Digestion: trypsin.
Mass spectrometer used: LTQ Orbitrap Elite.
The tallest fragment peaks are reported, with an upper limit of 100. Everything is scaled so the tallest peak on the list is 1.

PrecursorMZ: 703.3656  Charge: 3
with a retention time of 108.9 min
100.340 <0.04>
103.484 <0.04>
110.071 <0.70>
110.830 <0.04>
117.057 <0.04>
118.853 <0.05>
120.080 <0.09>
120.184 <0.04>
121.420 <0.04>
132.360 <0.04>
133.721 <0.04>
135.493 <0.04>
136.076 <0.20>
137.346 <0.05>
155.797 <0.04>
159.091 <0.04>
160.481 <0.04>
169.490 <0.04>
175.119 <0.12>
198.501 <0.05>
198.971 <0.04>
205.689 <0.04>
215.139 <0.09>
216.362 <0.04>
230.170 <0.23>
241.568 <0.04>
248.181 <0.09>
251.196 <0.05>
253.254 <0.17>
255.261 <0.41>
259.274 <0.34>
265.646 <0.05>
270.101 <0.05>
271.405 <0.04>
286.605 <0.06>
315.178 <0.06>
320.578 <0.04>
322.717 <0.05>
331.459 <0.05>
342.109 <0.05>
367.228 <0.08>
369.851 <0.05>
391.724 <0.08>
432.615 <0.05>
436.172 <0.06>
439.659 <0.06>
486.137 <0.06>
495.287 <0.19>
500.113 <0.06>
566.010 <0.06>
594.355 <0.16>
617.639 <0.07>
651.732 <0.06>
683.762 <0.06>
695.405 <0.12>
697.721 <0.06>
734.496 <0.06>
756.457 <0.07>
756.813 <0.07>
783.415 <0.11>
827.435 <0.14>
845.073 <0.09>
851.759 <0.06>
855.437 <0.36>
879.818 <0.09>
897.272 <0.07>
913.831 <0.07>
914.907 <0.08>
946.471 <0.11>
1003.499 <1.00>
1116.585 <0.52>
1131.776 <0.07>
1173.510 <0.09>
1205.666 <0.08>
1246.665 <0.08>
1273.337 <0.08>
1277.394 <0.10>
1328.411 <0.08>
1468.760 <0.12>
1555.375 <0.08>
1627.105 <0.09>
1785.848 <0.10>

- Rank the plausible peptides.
  [TMT6plex]-HQVTC[Carbamidomethyl]HLGYFLNSFR
Match probability: 99%
Alternatives: none

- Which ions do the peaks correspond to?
  - y8, 1003.50
- H immonium, 110.07
- y9, 1116.59
- b5, 855.44
- whole tag, 230.17
- Y immonium, 136.08
- b2, 495.29
- b3, 594.36
- a5, 827.44
- y1, 175.12
- b4, 695.41
- y7, 946.47
- y6, 783.42
- F immonium, 120.08
- b1, 367.23

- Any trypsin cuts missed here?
  No site was missed.

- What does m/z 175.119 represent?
  Peak at m/z 175.119, assigned y1: the last residue (R), charge 1+.

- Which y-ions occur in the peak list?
  y1, y6, y7, y8 and y9.

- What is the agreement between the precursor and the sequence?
  The theoretical value, m/z 703.3614, yields a relative error of +5.9 ppm.